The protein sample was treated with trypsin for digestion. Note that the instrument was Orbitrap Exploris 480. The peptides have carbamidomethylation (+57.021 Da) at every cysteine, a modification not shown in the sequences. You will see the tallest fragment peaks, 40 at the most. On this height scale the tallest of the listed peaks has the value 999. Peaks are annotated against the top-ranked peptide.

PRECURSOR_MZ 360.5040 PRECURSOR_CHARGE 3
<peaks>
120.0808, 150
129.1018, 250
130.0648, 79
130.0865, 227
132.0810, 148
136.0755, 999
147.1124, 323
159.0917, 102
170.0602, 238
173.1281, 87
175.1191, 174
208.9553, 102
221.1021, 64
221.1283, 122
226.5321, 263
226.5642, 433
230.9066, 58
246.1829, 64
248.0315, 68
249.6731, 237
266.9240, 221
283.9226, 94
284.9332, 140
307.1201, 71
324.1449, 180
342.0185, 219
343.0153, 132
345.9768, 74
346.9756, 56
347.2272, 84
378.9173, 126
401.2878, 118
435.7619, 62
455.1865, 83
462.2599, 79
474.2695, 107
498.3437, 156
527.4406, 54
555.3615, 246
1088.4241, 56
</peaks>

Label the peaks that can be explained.
147.11 (y1), 246.18 (y2), 347.23 (y3), 462.26 (y4), 324.14 (b2), 455.19 (b3), 129.10 (y1-H2O), 130.09 (y1-NH3), 136.08 (imm(Y)), 159.09 (imm(W))

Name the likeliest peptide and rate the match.
  WHMYDTVK 0.99

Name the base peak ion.
m/z 136.0755 is labelled imm(Y), which refers to the immonium ion of tyrosine.

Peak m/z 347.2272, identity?
m/z 347.2272 is due to y3, that is, the last 3 residues (TVK), charge 1+.

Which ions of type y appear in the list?
y1, y2, y3 and y4.